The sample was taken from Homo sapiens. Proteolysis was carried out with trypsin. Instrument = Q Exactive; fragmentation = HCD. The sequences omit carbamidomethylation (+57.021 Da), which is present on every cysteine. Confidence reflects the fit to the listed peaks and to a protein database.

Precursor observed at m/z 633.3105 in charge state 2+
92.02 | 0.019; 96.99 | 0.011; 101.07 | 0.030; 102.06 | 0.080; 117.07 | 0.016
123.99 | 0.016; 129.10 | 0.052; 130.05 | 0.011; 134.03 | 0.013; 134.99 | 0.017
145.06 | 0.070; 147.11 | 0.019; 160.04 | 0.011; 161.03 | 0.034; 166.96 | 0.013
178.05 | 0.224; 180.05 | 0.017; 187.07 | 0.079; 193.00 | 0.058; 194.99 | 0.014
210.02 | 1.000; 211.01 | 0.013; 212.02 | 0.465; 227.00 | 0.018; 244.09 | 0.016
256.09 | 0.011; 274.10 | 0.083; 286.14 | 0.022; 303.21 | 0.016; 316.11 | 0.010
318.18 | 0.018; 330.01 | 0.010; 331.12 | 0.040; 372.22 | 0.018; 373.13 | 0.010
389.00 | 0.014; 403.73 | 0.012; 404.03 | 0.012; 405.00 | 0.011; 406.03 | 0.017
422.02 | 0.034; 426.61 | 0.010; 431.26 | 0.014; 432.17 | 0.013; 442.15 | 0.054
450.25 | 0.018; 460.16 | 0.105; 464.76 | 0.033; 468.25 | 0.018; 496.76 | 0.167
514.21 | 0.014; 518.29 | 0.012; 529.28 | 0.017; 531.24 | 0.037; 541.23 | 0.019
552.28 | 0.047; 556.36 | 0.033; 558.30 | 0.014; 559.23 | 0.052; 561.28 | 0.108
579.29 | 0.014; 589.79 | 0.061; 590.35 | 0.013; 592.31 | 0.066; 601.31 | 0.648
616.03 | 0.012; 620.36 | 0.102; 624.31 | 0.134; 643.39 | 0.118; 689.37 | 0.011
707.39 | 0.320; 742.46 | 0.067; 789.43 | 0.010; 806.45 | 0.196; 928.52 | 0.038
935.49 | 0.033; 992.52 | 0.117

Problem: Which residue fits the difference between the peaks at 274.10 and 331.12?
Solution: For a gap of 57.02, the match is glycine (G), with residue mass 57.02.

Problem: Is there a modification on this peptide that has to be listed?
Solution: Yes, report oxidation on M10.

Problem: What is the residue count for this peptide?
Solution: It has 12 residues.

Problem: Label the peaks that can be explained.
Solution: E immonium = 102.06; a2 = 117.07; y1-H2O = 129.10; b2 = 145.06; y1 = 147.11; internal-GEG = 244.09; b3-H2O = 256.09; b3 = 274.10; y2 = 303.21; internal-EGE = 316.11; b4 = 331.12; y7^2 = 403.73; a5 = 432.17; b5-H2O = 442.15; y3 = 450.25; b5 = 460.16; y9-CH4SO^2 = 464.76; y8^2 = 468.25; y9^2 = 496.76; y10-CH4SO^2 = 529.28; a6 = 531.24; b6-H2O = 541.23; y10-H2O^2 = 552.28; y5-CH4SO = 556.36; b6 = 559.23; y10^2 = 561.28; y11^2 = 589.79; precursor-CH4SO^2 = 601.31; y5 = 620.36; precursor-H2O^2 = 624.31; y6-CH4SO = 643.39; y6-H2O = 689.37; y6 = 707.39; y7-CH4SO = 742.46; y7-NH3 = 789.43; y7 = 806.45; y9-CH4SO = 928.52; y8 = 935.49; y9 = 992.52

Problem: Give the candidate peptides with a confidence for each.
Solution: SGEGEVSGLM(ox)RK, 99%

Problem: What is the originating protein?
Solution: Transcription intermediary factor 1-beta (TRIM28, Q13263), residues 473 to 484.

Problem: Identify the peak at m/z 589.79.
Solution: The ion at m/z 589.79 is y11^2, corresponding to the last 11 residues (GEGEVSGLMRK), charge 2+.

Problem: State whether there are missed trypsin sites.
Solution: 1, after R11.